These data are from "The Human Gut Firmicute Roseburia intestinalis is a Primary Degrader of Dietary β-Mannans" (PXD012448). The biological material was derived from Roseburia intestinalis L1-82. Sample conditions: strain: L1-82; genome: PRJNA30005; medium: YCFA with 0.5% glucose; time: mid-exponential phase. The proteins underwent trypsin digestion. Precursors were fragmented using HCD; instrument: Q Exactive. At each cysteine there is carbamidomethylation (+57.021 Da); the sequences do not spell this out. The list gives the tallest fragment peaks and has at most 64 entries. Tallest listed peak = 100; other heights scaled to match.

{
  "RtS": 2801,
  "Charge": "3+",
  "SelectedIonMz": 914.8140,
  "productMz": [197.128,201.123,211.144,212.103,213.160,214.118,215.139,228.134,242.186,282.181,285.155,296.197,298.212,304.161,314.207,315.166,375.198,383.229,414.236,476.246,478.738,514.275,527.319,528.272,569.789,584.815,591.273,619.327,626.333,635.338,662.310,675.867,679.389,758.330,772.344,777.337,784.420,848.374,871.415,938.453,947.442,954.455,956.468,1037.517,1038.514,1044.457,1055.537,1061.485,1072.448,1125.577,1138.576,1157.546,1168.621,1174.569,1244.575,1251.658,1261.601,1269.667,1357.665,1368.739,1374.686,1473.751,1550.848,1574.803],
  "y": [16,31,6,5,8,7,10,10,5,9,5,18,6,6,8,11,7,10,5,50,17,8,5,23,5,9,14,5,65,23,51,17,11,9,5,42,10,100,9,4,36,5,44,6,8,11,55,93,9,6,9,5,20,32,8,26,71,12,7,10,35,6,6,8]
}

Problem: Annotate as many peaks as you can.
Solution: 304.161 y2 +ER | 375.198 y3 +A | 476.246 y4 +T | 591.273 y5 +D | 662.310 y6 +A | 777.337 y7 +D | 848.374 y8 +A | 947.442 y9 +V | 1061.485 y10 +N | 1174.569 y11 +I | 1261.601 y12 +S | 1374.686 y13 +L | 1473.751 y14 +V | 1574.803 y15 +T | 1037.517 y20^2 | 298.212 b3 +IAI | 784.420 b7 | 956.468 b9 +GD | 478.738 b9^2 | 1055.537 b10 +V | 528.272 b10^2 | 1168.621 b11 +I | 584.815 b11^2 | 1269.667 b12 +T | 635.338 b12^2 | 1368.739 b13 +V | 1044.457 y10-NH3 | 1157.546 y11-NH3 | 1244.575 y12-NH3 | 1357.665 y13-NH3 | 938.453 b9-H2O | 1038.514 b10-NH3 | 1251.658 b12-H2O | 626.333 b12-H2O^2 | 675.867 b13-H2O^2 | 1550.848 b15-H2O | 1125.577 b22-NH3^2 | 197.128 int IT-H2O | 201.123 int TV | 213.160 int VI | 214.118 int NV | 215.139 int IT | 228.134 int IN | 242.186 int IK | 285.155 int NVA | 296.197 int VIT-H2O | 314.207 int VIT | 315.166 int SIN | 414.236 int SINV

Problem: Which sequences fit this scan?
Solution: IAIKNEDGDVITVLSINVADADTAER
Certainty: firm, 99%